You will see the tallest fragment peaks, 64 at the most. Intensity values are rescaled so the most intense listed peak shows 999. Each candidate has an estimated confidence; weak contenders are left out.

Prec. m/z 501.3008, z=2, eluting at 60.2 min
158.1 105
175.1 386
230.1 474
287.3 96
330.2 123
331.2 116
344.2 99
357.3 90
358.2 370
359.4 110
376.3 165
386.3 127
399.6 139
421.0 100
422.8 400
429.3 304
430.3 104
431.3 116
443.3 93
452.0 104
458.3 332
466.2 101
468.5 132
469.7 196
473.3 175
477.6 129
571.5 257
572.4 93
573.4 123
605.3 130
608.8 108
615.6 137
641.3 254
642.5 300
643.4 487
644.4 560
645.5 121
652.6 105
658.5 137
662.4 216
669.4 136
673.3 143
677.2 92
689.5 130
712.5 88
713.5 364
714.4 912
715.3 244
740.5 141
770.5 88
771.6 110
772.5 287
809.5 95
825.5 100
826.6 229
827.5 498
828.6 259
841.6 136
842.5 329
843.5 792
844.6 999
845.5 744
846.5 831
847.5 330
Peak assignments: 158.1 -> y1-NH3 | 175.1 -> y1 | 287.3 -> b1 or y5^2 | 330.2 -> a2 | 358.2 -> b2 | 359.4 -> b2 M+1 | 429.3 -> b3 | 430.3 -> b3 M+1 | 458.3 -> y4 | 573.4 -> y5 | 644.4 -> y6 | 645.5 -> y6 M+1 | 714.4 -> b6 | 809.5 -> b7-H2O | 827.5 -> b7 | 828.6 -> b7 M+1
Best match: [TMT6plex]-GAADGLLR
Reliability: fairly high, 90%
Mods: a TMT 6/10/11-plex tag on the N-terminus
Formula: C40[13C]4H77N12[15N]O13
Calculated monoisotopic mass: 1000.5868 Da
Cleavages seen: 5 of 7
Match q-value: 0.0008
From protein: Sortilin (Sort1, Q6PHU5)

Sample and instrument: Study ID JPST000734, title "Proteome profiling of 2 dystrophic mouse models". The analysed material came from Mus musculus. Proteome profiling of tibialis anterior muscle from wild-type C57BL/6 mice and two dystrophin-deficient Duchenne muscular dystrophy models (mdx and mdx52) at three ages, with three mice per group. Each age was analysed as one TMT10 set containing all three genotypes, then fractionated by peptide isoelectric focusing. enzyme=trypsin. Fragmentation was carried out by CID, with Q Exactive as the instrument. Fragment masses are of low resolution, good to about 0.5 m/z.